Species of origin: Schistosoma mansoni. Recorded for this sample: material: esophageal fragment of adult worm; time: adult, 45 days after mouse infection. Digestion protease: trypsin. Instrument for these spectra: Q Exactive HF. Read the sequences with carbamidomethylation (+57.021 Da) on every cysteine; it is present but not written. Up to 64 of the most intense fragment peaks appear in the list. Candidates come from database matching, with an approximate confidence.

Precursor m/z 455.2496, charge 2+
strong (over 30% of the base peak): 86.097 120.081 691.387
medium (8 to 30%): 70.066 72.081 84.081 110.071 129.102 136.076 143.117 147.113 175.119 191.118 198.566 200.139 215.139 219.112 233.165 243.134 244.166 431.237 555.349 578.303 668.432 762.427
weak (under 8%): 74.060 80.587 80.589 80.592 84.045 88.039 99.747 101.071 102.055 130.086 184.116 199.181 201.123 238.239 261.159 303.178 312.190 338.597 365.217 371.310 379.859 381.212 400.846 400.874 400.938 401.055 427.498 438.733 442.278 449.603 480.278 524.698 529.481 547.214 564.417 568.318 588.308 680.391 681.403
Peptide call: FALFQQR, 99%
Modified residues: none; Molecular formula: C43H64N12O10; Calculated monoisotopic mass: 908.4868 Da; Share of listed intensity explained: 53%; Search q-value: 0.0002; From protein: ER membrane protein complex subunit 1 (A0A3Q0KBM3); Location: 643-649
Annotated peaks: 84.05 [imm. Q-NH3]; 86.10 [imm. L/I]; 101.07 [imm. Q]; 120.08 [imm. F]; 175.12 [y1]; 191.12 [a2]; 219.11 [b2]; 233.17 [int LF-CO]; 261.16 [int LF]; 303.18 [y2]; 431.24 [y3]; 578.30 [y4]; 691.39 [y5]; 762.43 [y6]